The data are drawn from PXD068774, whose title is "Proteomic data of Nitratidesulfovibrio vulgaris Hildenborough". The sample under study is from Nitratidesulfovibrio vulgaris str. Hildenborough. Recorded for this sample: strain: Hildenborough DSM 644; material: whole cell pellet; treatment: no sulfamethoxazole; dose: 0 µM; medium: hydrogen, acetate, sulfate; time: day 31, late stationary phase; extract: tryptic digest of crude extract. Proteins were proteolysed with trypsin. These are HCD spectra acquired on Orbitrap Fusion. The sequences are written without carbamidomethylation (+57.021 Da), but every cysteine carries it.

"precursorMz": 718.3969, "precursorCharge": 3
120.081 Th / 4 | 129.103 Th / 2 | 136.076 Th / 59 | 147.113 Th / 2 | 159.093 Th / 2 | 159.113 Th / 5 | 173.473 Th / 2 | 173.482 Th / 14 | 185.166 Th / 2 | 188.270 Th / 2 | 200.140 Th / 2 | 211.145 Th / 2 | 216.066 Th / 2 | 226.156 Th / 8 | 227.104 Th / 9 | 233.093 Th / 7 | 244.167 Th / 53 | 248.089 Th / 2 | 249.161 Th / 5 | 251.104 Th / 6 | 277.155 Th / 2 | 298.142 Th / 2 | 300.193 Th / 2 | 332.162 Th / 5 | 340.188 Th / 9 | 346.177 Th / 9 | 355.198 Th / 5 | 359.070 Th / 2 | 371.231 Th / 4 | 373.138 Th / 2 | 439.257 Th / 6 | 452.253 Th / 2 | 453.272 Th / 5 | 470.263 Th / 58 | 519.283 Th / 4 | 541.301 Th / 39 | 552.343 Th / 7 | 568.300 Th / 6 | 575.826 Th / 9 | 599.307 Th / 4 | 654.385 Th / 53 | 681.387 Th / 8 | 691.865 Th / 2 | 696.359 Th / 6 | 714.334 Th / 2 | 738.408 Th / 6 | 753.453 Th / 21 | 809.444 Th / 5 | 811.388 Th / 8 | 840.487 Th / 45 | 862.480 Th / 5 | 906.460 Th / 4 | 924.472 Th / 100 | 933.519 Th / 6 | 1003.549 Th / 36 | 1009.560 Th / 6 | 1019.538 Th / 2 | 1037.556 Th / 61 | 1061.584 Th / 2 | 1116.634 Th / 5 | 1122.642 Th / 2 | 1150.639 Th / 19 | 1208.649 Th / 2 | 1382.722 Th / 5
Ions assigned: 129.103 y1-H2O, 136.076 immonium Y, 147.113 y1, 211.145 b2, 226.156 y2-H2O, 227.104 internal PE, 233.093 internal YS-H2O, 244.167 y2, 249.161 internal LY-CO, 251.104 internal YS, 277.155 internal LY, 298.142 internal APE, 300.193 internal SVI, 340.188 internal PLE, 355.198 y3-H2O, 371.231 internal SVIA, 373.138 internal EGAD, 439.257 internal PLEV, 452.253 y4-H2O, 453.272 b4, 470.263 y4, 541.301 y5, 552.343 b5, 568.300 internal PLEVE, 654.385 y6, 681.387 b6, 738.408 b7, 753.453 y7, 809.444 b8, 840.487 y8, 906.460 b9-H2O, 924.472 b9, 1003.549 y9, 1009.560 a10, 1019.538 b10-H2O, 1037.556 b10, 1116.634 y10, 1122.642 a11, 1150.639 b11, 1382.722 b13-H2O
Peptide candidates:
* IPLEVEGADILYSVIAPEPK (0.99)
Modified residues: none; Chemical formula: C100H161N21O31; Calculated monoisotopic mass: 2152.1667 Da; Precursor mass error: +1.0 ppm; Share of listed intensity explained: 87%; Protein match: Ferredoxin, 4Fe-4S, putative (DVU_0264, Q72FF0); Location: 184-203